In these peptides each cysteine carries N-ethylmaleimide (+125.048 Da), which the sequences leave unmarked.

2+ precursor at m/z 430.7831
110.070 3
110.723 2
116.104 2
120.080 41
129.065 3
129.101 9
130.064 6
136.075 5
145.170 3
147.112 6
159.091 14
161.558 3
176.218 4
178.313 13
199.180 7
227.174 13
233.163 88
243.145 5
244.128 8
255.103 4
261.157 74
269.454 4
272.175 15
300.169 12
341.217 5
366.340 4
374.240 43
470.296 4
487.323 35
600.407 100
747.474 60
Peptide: LIFILNK, 0.50 / LLFLINK, 0.50
Precursor neutral mass: 859.552 Da
Ions assigned (first sequence): y1 = 147.11 | y2 = 261.16 | y6 = 747.47 | b2 = 227.17 | b3 = 374.24 | b4 = 487.32 | b5 = 600.41 | y1-H2O = 129.10 | y2-H2O = 243.15 | y2-NH3 = 244.13 | y4-NH3 = 470.30 | a2 = 199.18 | internal-ILN = 341.22 | Imm-F = 120.08

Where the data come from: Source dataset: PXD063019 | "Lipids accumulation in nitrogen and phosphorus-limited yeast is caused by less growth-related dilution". The study covers Yarrowia lipolytica and Rhodotorula toruloides. Sample details: strain: IFO0880; material: cells; method: label-free data-dependent acquisition, Orbitrap Fusion Lumos. The proteins were cleaved with trypsin. Ion dissociation was performed by HCD.